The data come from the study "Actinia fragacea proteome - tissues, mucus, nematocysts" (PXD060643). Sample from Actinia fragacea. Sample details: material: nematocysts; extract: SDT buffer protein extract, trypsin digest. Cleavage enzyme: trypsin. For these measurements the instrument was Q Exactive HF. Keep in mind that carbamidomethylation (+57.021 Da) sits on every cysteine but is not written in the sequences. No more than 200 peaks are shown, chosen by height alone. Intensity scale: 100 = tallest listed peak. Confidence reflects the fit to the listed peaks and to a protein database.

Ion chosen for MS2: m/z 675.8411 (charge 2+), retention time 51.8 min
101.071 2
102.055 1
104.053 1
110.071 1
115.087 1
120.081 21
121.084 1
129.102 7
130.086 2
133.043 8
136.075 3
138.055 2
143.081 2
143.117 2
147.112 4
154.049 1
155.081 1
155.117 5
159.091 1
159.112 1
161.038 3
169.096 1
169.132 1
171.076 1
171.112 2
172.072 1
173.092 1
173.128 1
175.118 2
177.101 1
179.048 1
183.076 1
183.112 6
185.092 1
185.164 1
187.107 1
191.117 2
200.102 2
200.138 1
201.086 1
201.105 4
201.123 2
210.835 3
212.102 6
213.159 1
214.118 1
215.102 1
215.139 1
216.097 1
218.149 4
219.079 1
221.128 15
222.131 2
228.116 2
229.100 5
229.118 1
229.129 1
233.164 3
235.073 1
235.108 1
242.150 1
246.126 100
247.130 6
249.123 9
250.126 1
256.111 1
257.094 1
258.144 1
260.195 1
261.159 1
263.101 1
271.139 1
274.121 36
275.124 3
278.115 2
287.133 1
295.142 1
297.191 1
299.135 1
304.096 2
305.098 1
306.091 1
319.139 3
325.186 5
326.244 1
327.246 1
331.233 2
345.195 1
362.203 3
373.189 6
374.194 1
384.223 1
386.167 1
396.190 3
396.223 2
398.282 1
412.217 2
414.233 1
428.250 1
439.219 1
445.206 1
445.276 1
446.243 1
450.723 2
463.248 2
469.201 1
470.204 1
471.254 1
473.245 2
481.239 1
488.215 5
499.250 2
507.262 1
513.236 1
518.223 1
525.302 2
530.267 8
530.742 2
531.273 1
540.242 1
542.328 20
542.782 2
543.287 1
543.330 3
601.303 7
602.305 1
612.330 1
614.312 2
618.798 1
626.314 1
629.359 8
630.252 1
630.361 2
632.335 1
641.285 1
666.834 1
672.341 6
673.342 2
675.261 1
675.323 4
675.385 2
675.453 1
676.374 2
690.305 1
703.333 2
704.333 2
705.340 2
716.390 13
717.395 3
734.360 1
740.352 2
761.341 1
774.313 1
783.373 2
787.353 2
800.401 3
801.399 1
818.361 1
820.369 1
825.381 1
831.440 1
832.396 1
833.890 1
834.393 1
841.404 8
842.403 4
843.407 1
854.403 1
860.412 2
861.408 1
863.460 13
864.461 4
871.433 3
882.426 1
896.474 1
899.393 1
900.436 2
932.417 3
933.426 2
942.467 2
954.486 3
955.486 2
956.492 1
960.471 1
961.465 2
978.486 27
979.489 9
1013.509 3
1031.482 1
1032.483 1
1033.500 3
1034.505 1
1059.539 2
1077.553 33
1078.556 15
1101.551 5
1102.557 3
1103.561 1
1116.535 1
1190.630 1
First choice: CIVDFSSPNIAK [99%]
Modified residues: only the fixed ones
Elemental formula: C59H95N15O19S
Share of listed intensity explained: 59%
Cleavages seen: 11 of 11
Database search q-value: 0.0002
Protein match: arginine--tRNA ligase (LOC116289578, A0A6P8HB84)
Position in protein: 257-268
Precursor neutral mass: 1349.668 Da
Peak identities: 246.126 a2; 274.121 b2; 1077.553 y10; 978.486 y9; 120.081 Imm-F; 542.328 y5; 1078.556 y10 isotope; 716.390 y7; 863.460 y8; 979.489 y9 isotope; 629.359 y6; 133.043 a1; 129.102 y1-H2O; 373.189 b3; 247.130 a2 isotope; 212.102 int(PN); 325.186 int(PNI); 488.215 b4; 147.112 y1; 864.461 y8 isotope; 218.149 y2; 717.395 y7 isotope; 543.330 y5 isotope; 275.124 b2 isotope; 396.223 int(PNIA); 331.233 y3; 201.123 y2-NH3; 630.361 y6 isotope; 130.086 y1-NH3; 1059.539 y10-H2O; 525.302 y5-NH3; 412.217 int(SPNI); 961.465 y9-NH3; 345.195 a3; 666.834 prec-H2O^2+; 213.159 int(IV); 299.135 int(SPN); 1190.630 y11; 185.164 int(IV-CO); 187.107 int(VD-CO); 256.111 b2-H2O; 960.471 y9-H2O; 235.108 int(FS); 121.084 Imm-F isotope; 200.138 y2-H2O; 263.101 int(DF); 386.167 int(SSPN); 445.276 y4; 374.194 b3 isotope; 215.102 int(VD); 428.250 y4-NH3; 612.330 y6-NH3; 470.204 b4-H2O; 185.092 int(SP)
Probable second peptide in the scan: DMGLLDPATSDGR [z=2] - 175.118 y1; 304.096 b3; 703.333 y7; 818.361 y8; 1101.551 y11